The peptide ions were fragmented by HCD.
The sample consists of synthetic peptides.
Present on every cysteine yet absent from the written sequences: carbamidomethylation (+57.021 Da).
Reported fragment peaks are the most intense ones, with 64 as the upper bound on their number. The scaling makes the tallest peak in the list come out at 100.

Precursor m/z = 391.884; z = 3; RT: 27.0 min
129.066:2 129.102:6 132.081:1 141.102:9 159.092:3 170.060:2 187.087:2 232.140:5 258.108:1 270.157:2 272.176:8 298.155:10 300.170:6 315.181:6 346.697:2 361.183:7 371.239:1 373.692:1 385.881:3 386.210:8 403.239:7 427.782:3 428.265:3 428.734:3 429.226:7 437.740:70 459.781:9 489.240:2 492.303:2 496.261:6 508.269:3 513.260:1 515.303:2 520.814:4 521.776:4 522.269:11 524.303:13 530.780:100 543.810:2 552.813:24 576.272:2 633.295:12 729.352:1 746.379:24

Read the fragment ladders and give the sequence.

Precursor record: m/z 391.884 | charge 3+ | neutral mass 1172.630 Da.

y ladder, read from the C-terminal end, beginning with water plus a proton (19.018):
y2 232.140: +213.122 = a gap, perhaps G + R, or N + V
y3 361.183: +129.043 = E
y4 489.240: +128.057 = Q
y5 576.272: +87.032 = S
y6 633.295: +57.023 = G
y7 746.379: +113.084 = L/I
Interval from the last y ion to the full peptide (MH+): 427.26 = an open gap

b ladder, read from the N-terminal end, beginning with a proton (1.007):
b2 300.170: +299.163 = a gap, perhaps L/I + W
b3 428.265: +128.095 = K

Combined: [299.163]KLGSQE[213.122]. These steps give only the mass of each gap. Each L may be isoleucine.

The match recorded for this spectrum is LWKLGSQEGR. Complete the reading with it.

LW weighs 299.163, for the gap of 299.163.
GR weighs 213.123, for the gap of 213.122.
Calculated mass 1172.630 Da; observed 1172.630 Da.

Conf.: 99%
Identified fragments:
530.780 → y9²⁺
437.740 → y8²⁺
746.379 → y7
633.295 → y6
522.269 → y9-NH3²⁺
272.176 → a2
386.210 → p-NH3³⁺
429.226 → y8-NH3²⁺
361.183 → y3
300.170 → b2
315.181 → internal-WK
232.140 → y2
521.776 → y9-H2O²⁺
428.265 → b3
385.881 → p-H2O³⁺
159.092 → W immonium
428.734 → y8-H2O²⁺
489.240 → y4
576.272 → y5
373.692 → y7²⁺
729.352 → y7-NH3
258.108 → internal-QE